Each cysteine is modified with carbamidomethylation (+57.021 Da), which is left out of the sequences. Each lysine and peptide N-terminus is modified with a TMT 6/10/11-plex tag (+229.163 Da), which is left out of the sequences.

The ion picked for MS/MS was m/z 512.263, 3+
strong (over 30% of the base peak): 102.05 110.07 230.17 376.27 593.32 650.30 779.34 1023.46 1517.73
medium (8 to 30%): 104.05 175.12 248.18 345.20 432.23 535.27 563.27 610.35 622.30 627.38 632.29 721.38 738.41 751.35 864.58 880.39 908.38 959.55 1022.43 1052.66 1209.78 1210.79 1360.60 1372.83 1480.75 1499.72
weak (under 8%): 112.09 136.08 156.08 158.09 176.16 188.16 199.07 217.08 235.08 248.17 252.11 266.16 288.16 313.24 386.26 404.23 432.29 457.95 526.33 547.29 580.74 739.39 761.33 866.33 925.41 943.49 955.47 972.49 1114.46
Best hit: DSMSEENHK 90%
Matched intensity: 65% | Bonds covered: 8 of 8 | Taxon: Nematostella vectensis | Neutral mass: 1533.767 Da | Order taken from the database: none
Peak identities: 110.07 is imm H | 376.27 is y1 | 230.17 is whole tag | 102.05 is imm E | 779.34 is b5 | 650.30 is b4 | 563.27 is b3 | 908.38 is b6 | 432.23 is b2 | 627.38 is y3 | 610.35 is y3-NH3 | 632.29 is b4-H2O | 1022.43 is b7 | 751.35 is a5 | 345.20 is b1 | 535.27 is a3 | 738.41 is y4-H2O | 104.05 is imm M | 880.39 is a6 | 622.30 is a4 | 252.11 is internal NH | 199.07 is internal SE-H2O | 404.23 is a2 | 739.39 is y4-NH3 | 972.49 is y6 | 217.08 is internal SE | 955.47 is y6-NH3 | 761.33 is b5-H2O

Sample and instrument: The specimen is from Nematostella vectensis. Sample details: material: decellularized mesoglea (extracellular matrix). Protease: trypsin. MS used: Q Exactive.